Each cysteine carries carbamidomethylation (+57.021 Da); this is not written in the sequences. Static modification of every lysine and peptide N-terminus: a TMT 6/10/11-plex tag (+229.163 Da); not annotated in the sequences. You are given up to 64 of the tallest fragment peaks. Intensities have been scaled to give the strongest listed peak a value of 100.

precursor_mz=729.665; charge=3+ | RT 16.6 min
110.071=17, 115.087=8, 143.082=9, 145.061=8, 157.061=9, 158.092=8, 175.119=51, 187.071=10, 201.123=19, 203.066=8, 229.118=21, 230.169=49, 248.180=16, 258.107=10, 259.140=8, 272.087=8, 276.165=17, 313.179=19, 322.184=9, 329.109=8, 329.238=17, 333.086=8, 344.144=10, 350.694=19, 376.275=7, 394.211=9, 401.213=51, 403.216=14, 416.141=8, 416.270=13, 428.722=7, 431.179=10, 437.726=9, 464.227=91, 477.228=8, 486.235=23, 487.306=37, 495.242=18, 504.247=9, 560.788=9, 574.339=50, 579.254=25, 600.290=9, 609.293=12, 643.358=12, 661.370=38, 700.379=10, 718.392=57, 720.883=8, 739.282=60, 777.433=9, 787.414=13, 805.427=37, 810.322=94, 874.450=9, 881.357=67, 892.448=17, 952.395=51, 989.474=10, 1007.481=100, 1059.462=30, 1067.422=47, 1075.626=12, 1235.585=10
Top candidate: VSASSGSSDLDAAACDGMTR
Conf.: firm
Not ruled out: none
PTMs: only the fixed ones; Calculated mass: 2185.9783 Da; Share of listed intensity explained: 76%; Cleavages seen: 18 of 19; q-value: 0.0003
Ion assignments:
internal-AA-CO 115.087
internal-AA 143.082
internal-SG 145.061
y1-NH3+ 158.092
y1+ 175.119
internal-DA 187.071
internal-DL-CO 201.123
internal-SD 203.066
internal-DL 229.118
whole tag 230.169
internal-DAA 258.107
y2-NH3+ 259.140
y2+ 276.165
b1+ 329.238
internal-CDG 333.086
internal-DLD 344.144
b2+ 416.270
internal-SDLD 431.179
y4+ 464.227
b3+ 487.306
b4+ 574.339
y5+ 579.254
b5-H2O+ 643.358
b5+ 661.370
b6-H2O+ 700.379
b6+ 718.392
y6+ 739.282
a7+ 777.433
b7-H2O+ 787.414
b7+ 805.427
y7+ 810.322
b8-H2O+ 874.450
y8+ 881.357
b8+ 892.448
y9+ 952.395
b9-H2O+ 989.474
b9+ 1007.481
y10+ 1067.422
b11+ 1235.585

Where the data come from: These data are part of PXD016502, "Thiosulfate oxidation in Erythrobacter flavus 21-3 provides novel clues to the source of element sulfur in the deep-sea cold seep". Organism(s): Qipengyuania flava. The sample: strain: 21-3; genome: CP032228; material: cells; genotype: wild type; medium: 2216E marine broth in artificial seawater. Peptides were generated by digestion with trypsin. Fragment spectra were generated by HCD and measured on Q Exactive Plus.